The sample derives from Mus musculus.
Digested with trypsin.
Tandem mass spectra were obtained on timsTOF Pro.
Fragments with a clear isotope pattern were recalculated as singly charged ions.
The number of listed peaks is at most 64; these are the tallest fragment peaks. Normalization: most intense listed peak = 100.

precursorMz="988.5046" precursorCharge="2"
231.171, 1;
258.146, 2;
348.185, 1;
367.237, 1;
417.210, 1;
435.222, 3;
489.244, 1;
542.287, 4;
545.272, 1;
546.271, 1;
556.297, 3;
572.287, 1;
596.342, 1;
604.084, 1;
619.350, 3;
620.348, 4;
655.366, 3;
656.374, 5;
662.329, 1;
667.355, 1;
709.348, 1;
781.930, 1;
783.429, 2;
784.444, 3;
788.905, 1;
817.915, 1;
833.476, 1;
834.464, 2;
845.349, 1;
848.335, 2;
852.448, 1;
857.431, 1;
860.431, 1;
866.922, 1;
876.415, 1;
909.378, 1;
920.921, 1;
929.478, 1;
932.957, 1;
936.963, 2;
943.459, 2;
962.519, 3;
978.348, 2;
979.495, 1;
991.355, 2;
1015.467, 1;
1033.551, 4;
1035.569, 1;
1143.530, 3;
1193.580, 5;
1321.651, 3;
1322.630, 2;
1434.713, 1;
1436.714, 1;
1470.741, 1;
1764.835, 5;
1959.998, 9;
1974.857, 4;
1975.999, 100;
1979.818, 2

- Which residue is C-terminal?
  Lysine [K].

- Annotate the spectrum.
  348.185 = y3, 435.222 = y4, 619.350 = y6, 833.476 = y7, 962.519 = y8, 1033.551 = y9, 1193.580 = y10, 1321.651 = y11, 1434.713 = y12, 817.915 = y14^2+, 542.287 = b5, 655.366 = b6, 783.429 = b7, 943.459 = b8, 1143.530 = b10, 1470.741 = b12, 417.210 = y4-H2O, 709.348 = y12-NH3^2+, 979.495 = precursor-H2O^2+, 1975.999 = precursor

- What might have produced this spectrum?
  {"LVEEAIQC[+57.0215]AEK[+86.0368]IASNSK": 0.90}

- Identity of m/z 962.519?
  The identity of the m/z 962.519 peak is y8: the last 8 residues (EKIASNSK), charge 1+.

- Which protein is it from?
  Enoyl-CoA hydratase, mitochondrial (Echs1, Q8BH95), residues 218 to 234.

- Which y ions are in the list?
  y3, y4, y6, y7, y8, y9, y10, y11, y12 and y14.